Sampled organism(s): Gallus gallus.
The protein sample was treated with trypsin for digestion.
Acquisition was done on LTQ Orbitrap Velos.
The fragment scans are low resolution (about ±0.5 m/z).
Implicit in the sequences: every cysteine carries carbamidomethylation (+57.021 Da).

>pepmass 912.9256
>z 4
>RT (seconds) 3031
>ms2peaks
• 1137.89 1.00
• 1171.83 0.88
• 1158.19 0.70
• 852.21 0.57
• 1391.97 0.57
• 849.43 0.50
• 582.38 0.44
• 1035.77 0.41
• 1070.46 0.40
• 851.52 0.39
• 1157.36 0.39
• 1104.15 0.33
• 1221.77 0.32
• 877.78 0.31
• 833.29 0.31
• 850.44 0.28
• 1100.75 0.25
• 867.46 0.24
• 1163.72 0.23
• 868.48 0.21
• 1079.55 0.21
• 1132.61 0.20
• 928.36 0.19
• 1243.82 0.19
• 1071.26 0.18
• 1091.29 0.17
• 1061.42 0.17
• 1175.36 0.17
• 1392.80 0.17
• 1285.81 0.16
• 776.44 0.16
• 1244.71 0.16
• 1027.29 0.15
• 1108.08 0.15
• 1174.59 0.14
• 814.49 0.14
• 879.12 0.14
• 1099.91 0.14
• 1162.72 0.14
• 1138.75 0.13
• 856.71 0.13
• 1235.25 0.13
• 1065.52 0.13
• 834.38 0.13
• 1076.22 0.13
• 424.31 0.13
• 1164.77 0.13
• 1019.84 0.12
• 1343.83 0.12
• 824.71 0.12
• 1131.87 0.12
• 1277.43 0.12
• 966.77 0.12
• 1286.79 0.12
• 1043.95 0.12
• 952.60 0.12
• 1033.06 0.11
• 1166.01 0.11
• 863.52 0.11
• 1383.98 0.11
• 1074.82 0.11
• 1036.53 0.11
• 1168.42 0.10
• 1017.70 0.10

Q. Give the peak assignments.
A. 424.31: y(3) +NYK, 863.52: y(7), 1019.84: y(8) +R, 1163.72: y(10) +GS, 582.38: y(10)++, 776.44: y(13)++ +CLD, 833.29: y(14)++ +L, 1035.77: y(17)++ +YEL, 1157.36: y(19)++ +DE, 1221.77: y(20)++ +K, 1285.81: y(21)++ +Q, 1033.06: y(26)+++, 1104.15: y(28)+++ +VN, 1137.89: y(29)+++ +T, 867.46: b(8), 1079.55: b(10) +PD, 1243.82: b(21)++, 877.78: b(23)+++ +GS, 1076.22: b(28)+++, 849.43: b(8)-H2O, 1391.97: y(23)++ or y(12), 850.44: b(8)-H2O isotope, 1164.77: y(10) isotope

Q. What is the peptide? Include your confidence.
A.
- HTTVNENAPDQKDEYELLCLDGSRQPVDNYK (prob. 99%)

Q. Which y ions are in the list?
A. y3, y7, y8, y10, y13, y14, y17, y19, y20, y21, y26, y28 and y29.

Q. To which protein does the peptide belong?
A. Ovotransferrin (P02789), residues 229 to 259 (not unique: other genes encoding it, 2).

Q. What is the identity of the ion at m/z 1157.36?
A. At m/z 1157.36 the ion is y(19)++, which denotes the last 19 residues (DEYELLCLDGSRQPVDNYK), charge 2+.

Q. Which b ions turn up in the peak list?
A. b8, b10, b21, b23 and b28.